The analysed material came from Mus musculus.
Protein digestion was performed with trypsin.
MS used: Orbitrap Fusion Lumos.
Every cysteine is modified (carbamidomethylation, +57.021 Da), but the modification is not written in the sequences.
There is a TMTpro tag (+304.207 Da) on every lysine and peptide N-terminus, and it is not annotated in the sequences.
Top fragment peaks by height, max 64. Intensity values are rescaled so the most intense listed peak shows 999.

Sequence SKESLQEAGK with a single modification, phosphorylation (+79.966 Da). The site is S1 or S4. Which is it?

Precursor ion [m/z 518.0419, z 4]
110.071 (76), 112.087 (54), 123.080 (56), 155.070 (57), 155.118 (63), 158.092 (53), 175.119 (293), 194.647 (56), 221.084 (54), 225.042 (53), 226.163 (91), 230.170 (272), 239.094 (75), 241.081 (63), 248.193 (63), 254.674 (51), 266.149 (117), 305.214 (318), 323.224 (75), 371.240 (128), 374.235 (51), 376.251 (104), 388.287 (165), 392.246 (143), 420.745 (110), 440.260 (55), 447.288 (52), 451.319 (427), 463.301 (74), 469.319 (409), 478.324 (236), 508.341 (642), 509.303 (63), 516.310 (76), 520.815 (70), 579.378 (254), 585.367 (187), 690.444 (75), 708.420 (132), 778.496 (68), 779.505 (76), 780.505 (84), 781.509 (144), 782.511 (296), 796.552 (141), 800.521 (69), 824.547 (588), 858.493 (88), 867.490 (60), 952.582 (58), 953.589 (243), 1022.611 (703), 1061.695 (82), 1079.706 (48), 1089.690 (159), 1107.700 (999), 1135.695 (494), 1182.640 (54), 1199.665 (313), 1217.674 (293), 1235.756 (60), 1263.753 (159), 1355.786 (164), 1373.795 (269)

The assignment to S4 agrees with b(1) at 392.246, b(2) at 824.547 and b(3) at 953.589, while the assignment to S1 does not. Site = S4; peptide = SKES(+79.97)LQEAGK.

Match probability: 0.99
Peak labels: 451.319 is y(1); 226.163 is y(1)++; 508.341 is y(2); 254.674 is y(2)++; 579.378 is y(3); 708.420 is y(4); 392.246 is b(1); 824.547 is b(2); 953.589 is b(3); 1022.611 is b(4)-H3PO4; 1135.695 is b(5)-H3PO4; 1263.753 is b(6)-H3PO4; 796.552 is a(2); 305.214 is intact tag